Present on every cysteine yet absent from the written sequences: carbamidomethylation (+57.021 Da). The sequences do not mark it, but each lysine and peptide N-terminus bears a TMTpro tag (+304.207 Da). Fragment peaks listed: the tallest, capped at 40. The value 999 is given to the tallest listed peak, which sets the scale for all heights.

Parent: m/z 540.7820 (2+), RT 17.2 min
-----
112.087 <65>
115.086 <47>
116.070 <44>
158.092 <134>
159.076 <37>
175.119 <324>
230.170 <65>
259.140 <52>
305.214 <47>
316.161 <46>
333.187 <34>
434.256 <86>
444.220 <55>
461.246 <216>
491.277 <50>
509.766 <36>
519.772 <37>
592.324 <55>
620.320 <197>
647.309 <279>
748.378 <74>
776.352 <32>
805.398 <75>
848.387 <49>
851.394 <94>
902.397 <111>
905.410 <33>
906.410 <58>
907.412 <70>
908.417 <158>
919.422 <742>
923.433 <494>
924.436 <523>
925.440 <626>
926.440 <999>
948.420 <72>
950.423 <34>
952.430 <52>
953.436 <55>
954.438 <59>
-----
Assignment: EGEQGTR
Probability: 99%
Modifications: only the fixed ones; Chemical formula: C37[13C]7H74N12[15N]2O17; Calculated monoisotopic mass: 1079.5532 Da; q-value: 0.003; Measured neutral mass: 1079.549 Da
Explained peaks:
112.087,imm(R-NH3)
158.092,y1-NH3
175.119,y1
259.140,y2-NH3
305.214,intact tag
316.161,y3-NH3
333.187,y3
434.256,b1
444.220,y4-NH3
461.246,y4
491.277,b2
592.324,a3
620.320,b3
647.309,y6
748.378,b4
805.398,b5

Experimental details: The specimen is from Homo sapiens. Enzymatic digestion was performed using trypsin. Spectra from Orbitrap Exploris 480, fragmentation method HCD.